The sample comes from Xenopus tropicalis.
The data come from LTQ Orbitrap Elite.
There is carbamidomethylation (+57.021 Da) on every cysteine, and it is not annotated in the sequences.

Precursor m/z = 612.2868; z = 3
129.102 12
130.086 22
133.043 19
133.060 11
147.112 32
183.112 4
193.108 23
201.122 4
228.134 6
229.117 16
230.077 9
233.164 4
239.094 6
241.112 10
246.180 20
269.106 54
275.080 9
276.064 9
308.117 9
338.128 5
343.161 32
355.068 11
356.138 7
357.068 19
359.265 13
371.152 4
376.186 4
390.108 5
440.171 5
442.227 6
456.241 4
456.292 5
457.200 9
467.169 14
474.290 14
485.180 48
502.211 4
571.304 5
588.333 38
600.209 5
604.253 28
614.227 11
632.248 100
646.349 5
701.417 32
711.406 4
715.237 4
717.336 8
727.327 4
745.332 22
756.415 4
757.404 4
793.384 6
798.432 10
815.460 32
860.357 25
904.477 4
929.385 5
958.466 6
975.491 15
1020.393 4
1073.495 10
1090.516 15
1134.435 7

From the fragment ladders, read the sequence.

Precursor at m/z 612.2868 and 3+, hence neutral mass 1833.839 Da.

y ladder (C-terminus first), start = water + proton (19.018):
y1 147.112: +128.094 = K
y2 246.180: +99.068 = V
y3 359.265: +113.085 = L/I
y4 474.290: +115.025 = D
y5 588.333: +114.043 = N
y6 701.417: +113.084 = L/I
y7 815.460: +114.043 = N
y8 975.491: +160.031 = C(+57.02)
y9 1090.516: +115.025 = D
Last y ion to MH+: 744.33 = unidentified residues

b series from the N-terminal end, starting value H+ (1.007):
b2 269.106: +268.099 = a mass that would fit H + M
b3 356.138: +87.032 = S
b4 485.180: +129.042 = E
b5 632.248: +147.068 = F
b6 745.332: +113.084 = L/I
b7 860.357: +115.025 = D
b8 1020.393: +160.036 = C(+57.02)
b9 1134.435: +114.042 = N

From these steps alone: (268.099 Da)SEFLDCNLNDLVK. Leu and Ile weigh the same, so both are written L.

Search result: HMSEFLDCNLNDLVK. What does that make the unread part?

HM accounts for the 268.099 gap (calc. 268.099).
Calculated mass 1833.839 Da; observed 1833.839 Da.

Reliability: high
Peak labels: {"129.102": "y1-H2O", "130.086": "y1-NH3", "133.043": "immonium C(cam)", "147.112": "y1", "201.122": "internal LD-CO", "228.134": "internal NL", "229.117": "internal LD", "230.077": "internal ND", "241.112": "a2", "246.180": "y2", "269.106": "b2", "275.080": "internal CN", "276.064": "internal DC", "338.128": "b3-H2O", "343.161": "internal LND", "356.138": "b3", "359.265": "y3", "376.186": "internal FLD", "390.108": "internal DCN", "442.227": "internal NDLV", "456.241": "internal LNDL", "457.200": "internal NLND", "467.169": "b4-H2O", "474.290": "y4", "485.180": "b4", "502.211": "internal CNLN", "571.304": "y5-NH3", "588.333": "y5", "604.253": "a5", "632.248": "b5", "701.417": "y6", "717.336": "a6", "727.327": "b6-H2O", "745.332": "b6", "798.432": "y7-NH3", "815.460": "y7", "860.357": "b7", "958.466": "y8-NH3", "975.491": "y8", "1020.393": "b8", "1073.495": "y9-NH3", "1090.516": "y9", "1134.435": "b9"}